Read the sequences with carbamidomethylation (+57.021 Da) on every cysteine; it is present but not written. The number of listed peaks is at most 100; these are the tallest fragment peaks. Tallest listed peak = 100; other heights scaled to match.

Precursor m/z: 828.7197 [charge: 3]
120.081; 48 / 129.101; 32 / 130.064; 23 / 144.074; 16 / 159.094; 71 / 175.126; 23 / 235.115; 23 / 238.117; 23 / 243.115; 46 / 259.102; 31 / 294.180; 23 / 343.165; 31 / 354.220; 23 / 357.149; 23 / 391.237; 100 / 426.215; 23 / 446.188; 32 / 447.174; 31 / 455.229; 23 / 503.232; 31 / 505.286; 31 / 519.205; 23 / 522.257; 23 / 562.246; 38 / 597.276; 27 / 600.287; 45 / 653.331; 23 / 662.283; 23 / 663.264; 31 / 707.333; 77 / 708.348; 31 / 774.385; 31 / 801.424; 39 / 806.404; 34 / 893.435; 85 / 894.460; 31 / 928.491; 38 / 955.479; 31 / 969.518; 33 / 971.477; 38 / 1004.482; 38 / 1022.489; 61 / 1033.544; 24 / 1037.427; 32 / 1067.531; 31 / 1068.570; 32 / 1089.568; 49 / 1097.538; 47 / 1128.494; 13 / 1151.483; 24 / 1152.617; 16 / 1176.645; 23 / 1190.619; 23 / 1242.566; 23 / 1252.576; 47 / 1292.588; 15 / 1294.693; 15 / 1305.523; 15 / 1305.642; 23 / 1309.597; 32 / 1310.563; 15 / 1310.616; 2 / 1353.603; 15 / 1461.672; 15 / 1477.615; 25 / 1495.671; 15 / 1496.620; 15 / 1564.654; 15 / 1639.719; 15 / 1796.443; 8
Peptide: VAM[Oxidation]NSVINGSWGTEESVSDNPFK
Conf.: 99%
Alternatives: none close
Mods: oxidation on M3 | Molecular formula: C106H162N28O39S | Calculated mass: 2483.1275 Da | Matched intensity: 43% | Backbone bonds with an ion: 11 of 22 | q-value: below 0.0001 | Measured neutral mass: 2483.137 Da | Order taken from the database: V1-N8, G9-S10, T13-E14, S18-D19, F22-K23
What each peak is: immonium F 120.081; y1-H2O 129.101; immonium W 159.094; int NGS 259.102; y2 294.180; y3 391.237; int TEES 447.174; y9-NH3++ 503.232; y4 505.286; b6-H2O 600.287; y6 707.333; y7 806.404; y8 893.435; b10-H2O 971.477; y9-H2O 1004.482; y9 1022.489; precursor++ 1242.566; y11 1252.576; y12-NH3 1292.588; y12 1309.597; y13 1495.671; y15 1639.719

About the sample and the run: The sample analysed here came from Cyprinus carpio. The protease used was trypsin. Instrument: TripleTOF 5600.